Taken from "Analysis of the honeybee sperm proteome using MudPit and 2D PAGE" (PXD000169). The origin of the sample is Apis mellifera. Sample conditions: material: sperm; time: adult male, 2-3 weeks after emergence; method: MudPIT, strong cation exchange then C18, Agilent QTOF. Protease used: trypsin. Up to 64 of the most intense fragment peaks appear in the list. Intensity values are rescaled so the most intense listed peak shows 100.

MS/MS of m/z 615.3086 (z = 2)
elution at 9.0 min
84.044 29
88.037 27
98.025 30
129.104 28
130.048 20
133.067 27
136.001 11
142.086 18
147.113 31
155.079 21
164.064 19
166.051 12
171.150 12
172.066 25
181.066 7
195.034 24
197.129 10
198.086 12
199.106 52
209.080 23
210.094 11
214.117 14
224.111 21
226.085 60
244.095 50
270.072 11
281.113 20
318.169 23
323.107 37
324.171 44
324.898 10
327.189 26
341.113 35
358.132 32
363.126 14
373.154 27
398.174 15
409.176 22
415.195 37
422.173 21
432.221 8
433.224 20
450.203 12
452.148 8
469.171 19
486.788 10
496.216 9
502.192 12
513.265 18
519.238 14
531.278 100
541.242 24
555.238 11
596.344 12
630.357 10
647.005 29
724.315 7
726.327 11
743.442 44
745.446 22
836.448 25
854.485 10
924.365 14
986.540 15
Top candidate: ENDQLVVNGNK (99%)
Mods: none; Formula: C50H84N16O20; Precursor mass error: -1.7 ppm; Share of listed intensity explained: 39%; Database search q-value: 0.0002; Protein: Glyceraldehyde-3-phosphate dehydrogenase (410122, A0A088AHC8); Taxon: Apis mellifera; Peptide ends: one end was not made by the enzyme
Interpreted peaks:
- y1, 147.113
- y3, 318.169
- y4, 432.221
- y5, 531.278
- y6, 630.357
- y7, 743.442
- y9, 986.540
- b2, 244.095
- y1-H2O, 129.104
- y4-NH3, 415.195
- y8-NH3, 854.485
- b2-H2O, 226.085
- b3-H2O, 341.113
- b4-H2O, 469.171
- NDQ internal, 358.132
- imm(E-H2O), 84.044
- imm(D), 88.037